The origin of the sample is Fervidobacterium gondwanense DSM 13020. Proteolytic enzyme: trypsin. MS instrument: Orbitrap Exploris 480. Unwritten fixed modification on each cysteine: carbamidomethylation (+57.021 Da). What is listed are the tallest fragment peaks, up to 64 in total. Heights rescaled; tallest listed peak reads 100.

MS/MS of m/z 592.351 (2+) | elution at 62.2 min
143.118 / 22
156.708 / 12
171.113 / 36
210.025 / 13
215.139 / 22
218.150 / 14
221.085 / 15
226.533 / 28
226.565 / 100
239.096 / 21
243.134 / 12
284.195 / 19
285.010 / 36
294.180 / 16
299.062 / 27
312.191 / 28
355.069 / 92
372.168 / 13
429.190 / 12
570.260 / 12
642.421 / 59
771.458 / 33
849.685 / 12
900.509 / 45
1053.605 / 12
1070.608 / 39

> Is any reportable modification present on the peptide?
No, nothing to report.

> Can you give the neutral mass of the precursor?
1182.687 Da, which is the difference m/z − 1.00728 multiplied by 2.

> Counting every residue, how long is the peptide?
Peptide length = 11 residues.

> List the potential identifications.
LGLEEPTIIAK
Estimated confidence: 0.99

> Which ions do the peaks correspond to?
a2 at 143.118, b2 at 171.113, y2 at 218.150, b3 at 284.195, internal PTI-H2O at 294.180, internal PTI at 312.191, y6 at 642.421, y7 at 771.458, y8 at 900.509, y10 at 1070.608

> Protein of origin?
D-ornithine 4,5-aminomutase E subunit (SAMN02745226_00309, A0A1M7RXY4), residues 537 to 547.

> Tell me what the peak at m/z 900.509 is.
m/z 900.509: y8, the last 8 residues (EEPTIIAK), charge 1+.